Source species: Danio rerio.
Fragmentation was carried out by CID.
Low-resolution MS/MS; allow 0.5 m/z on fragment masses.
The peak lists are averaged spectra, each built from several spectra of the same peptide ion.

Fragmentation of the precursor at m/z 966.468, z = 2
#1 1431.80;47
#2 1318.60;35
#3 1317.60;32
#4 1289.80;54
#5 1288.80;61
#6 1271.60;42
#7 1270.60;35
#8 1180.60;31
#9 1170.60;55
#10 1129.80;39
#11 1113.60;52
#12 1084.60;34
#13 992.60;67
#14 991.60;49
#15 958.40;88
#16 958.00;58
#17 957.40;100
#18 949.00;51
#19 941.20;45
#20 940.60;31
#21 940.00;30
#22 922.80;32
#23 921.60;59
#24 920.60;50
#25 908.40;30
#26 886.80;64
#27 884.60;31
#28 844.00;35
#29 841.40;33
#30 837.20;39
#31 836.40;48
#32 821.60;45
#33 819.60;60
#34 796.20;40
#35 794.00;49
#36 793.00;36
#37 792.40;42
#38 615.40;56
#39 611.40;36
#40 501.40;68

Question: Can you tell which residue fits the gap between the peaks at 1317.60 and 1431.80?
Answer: It works out to 114.20, which fits asparagine (N) (residue mass 114.04).

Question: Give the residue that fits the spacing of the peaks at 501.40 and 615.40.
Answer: Difference 114.00, in line with asparagine (N) (residue mass 114.04).

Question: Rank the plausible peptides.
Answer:
1. SSSSPVVC[Carbamidomethyl]HATGFNPSGIK [0.99]

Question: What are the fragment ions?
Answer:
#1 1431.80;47 b14
#2 1318.60;35 none
#3 1317.60;32 b13
#4 1289.80;54 y12+i
#5 1288.80;61 y12
#6 1271.60;42 none
#7 1270.60;35 none
#8 1180.60;31 none
#9 1170.60;55 b12
#10 1129.80;39 none
#11 1113.60;52 b11
#12 1084.60;34 none
#13 992.60;67 none
#14 991.60;49 y10
#15 958.40;88 none
#16 958.00;58 none
#17 957.40;100 precursor-H2O^2
#18 949.00;51 none
#19 941.20;45 none
#20 940.60;31 none
#21 940.00;30 none
#22 922.80;32 none
#23 921.60;59 none
#24 920.60;50 y9
#25 908.40;30 none
#26 886.80;64 none
#27 884.60;31 none
#28 844.00;35 none
#29 841.40;33 none
#30 837.20;39 none
#31 836.40;48 none
#32 821.60;45 none
#33 819.60;60 y8
#34 796.20;40 none
#35 794.00;49 none
#36 793.00;36 none
#37 792.40;42 y15^2
#38 615.40;56 y6
#39 611.40;36 none
#40 501.40;68 y5